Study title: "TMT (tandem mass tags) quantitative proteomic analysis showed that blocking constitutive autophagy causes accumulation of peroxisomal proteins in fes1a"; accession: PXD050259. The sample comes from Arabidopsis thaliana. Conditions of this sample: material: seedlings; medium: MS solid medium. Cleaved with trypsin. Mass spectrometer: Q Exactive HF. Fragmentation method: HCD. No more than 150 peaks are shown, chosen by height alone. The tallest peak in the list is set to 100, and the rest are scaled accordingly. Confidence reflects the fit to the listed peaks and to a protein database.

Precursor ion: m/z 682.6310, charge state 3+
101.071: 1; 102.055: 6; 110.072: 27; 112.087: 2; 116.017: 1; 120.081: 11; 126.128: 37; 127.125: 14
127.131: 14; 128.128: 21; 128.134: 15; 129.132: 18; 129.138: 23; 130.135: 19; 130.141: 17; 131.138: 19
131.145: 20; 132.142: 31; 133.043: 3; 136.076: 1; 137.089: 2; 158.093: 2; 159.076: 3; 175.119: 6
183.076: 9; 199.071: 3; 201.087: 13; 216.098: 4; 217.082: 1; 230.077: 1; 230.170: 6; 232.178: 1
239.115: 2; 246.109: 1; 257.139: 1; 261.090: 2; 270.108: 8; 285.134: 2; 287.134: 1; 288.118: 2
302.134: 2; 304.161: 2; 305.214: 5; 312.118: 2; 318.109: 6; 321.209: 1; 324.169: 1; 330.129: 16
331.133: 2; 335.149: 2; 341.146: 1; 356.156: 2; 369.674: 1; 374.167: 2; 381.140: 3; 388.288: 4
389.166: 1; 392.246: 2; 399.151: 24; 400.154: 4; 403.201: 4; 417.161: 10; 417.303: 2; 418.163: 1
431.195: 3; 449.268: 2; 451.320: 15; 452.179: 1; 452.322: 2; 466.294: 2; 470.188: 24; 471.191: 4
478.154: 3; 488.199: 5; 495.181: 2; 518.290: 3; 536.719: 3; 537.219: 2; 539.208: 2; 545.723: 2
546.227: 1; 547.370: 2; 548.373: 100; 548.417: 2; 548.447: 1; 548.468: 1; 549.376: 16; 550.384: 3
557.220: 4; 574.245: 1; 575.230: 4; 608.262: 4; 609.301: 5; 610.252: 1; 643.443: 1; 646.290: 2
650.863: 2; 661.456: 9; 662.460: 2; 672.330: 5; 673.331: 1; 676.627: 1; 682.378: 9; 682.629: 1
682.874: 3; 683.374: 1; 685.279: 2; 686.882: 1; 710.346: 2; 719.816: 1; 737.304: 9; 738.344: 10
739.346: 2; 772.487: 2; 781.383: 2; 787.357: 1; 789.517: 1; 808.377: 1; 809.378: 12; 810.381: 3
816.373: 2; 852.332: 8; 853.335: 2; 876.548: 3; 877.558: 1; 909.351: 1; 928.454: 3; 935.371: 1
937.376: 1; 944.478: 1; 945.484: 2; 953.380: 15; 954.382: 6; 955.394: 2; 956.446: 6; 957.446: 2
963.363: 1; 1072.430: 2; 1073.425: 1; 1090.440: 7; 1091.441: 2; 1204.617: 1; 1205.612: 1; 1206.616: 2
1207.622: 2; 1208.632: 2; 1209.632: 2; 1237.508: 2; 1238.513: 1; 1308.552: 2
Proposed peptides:
1. (tmtpro)-SGC(cam)EAFHTDELC(cam)C(cam)R [firm, 99%]
Modifications: a TMTpro tag on the N-terminus, carbamidomethylation on C3, carbamidomethylation on C12 and carbamidomethylation on C13 | Intensity explained: 51% | Bond coverage: 13 of 13 | Order not shown by the fragments: none
Assigned peaks: imm. E at 102.06; imm. H at 110.07; imm. R-NH3 at 112.09; imm. F at 120.08; reporter ion at 126.13; reporter ion at 127.13; reporter ion at 127.13; reporter ion at 128.13; reporter ion at 128.13; reporter ion at 129.13; reporter ion at 129.14; reporter ion at 130.14; reporter ion at 130.14; reporter ion at 131.14; reporter ion at 131.15; reporter ion at 132.14; imm. C(cam) at 133.04; y1-NH3 at 158.09; y1 at 175.12; cleaved tag at 305.21; y2 at 335.15; b1 at 392.25; b2 at 449.27; y3-NH3 at 478.15; y3 at 495.18; y8-H2O++ at 536.72; y8-H2O++ isotope at 537.22; y8++ at 545.72; y8++ isotope at 546.23; y4 at 608.26; b3 at 609.30; y9-H2O++ at 610.25; b9-H2O++ at 646.29; precursor-H2O+++ at 676.63; precursor+++ at 682.63; a4 at 710.35; b10++ at 719.82; y5 at 737.30; b4 at 738.34; b4 isotope at 739.35; a5 at 781.38; b5 at 809.38; b5 isotope at 810.38; y6 at 852.33; y6 isotope at 853.34; a6 at 928.45; y7-H2O at 935.37; y7 at 953.38; y7 isotope at 954.38; b6 at 956.45; b6 isotope at 957.45; y8-H2O at 1072.43; y8-H2O isotope at 1073.43; y8 at 1090.44; y8 isotope at 1091.44; y9 at 1237.51; y9 isotope at 1238.51; y10 at 1308.55